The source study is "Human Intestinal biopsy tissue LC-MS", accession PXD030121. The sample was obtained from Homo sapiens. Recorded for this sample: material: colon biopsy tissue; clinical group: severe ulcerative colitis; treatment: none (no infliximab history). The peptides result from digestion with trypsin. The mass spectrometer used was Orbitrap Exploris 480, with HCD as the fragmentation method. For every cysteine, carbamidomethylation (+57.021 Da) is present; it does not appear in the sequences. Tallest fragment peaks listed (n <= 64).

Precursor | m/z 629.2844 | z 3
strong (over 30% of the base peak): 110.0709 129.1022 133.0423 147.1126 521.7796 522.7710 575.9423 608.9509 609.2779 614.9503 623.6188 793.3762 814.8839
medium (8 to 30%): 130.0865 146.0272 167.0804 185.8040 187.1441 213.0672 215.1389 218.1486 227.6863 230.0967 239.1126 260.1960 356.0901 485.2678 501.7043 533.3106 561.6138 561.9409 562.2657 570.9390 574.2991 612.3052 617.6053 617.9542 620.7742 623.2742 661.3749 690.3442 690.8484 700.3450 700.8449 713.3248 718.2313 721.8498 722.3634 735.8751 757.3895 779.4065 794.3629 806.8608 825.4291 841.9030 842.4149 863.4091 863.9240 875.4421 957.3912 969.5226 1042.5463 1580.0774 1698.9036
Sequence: CPDACNAQHK(+43.01)QCLIK
Probability correct: 90%
Precursor mass error: -4.2 ppm
Intensity explained: 32%
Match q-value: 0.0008
Taxon: Homo sapiens
Measured neutral mass: 1884.831 Da
Order taken from the database: D3-A4, C5-N6, A7-Q8, H9-K10
What each peak is: 110.0709 Imm-H, 129.1022 y(1)-H2O, 130.0865 y(1)-NH3, 133.0423 a(1), 147.1126 y(1), 187.1441 y(3)++, 230.0967 a(2), 260.1960 y(2), 485.2678 y(7)++, 533.3106 y(4), 575.9423 y(14)+++, 661.3749 y(5), 718.2313 b(6), 721.8498 y(11)++, 814.8839 y(13)++, 863.4091 y(14)++, 969.5226 y(7)